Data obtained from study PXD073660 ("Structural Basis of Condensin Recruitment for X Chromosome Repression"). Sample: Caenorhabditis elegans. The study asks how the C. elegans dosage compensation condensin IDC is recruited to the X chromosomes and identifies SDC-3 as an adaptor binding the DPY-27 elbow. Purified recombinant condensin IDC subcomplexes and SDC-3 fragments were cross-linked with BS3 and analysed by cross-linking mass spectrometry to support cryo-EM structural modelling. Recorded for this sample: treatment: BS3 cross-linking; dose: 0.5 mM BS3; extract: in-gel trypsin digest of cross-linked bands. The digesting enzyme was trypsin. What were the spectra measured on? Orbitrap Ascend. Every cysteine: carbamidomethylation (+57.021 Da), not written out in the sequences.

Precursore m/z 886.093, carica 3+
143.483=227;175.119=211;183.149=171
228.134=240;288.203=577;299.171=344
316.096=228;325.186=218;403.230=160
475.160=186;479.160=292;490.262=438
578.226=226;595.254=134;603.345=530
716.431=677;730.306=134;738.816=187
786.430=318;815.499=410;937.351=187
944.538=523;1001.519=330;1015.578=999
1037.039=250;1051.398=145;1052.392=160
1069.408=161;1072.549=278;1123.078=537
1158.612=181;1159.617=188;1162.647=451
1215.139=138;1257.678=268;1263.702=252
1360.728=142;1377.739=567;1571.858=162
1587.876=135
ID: unidentified
Neutral mass: 2655.257 Da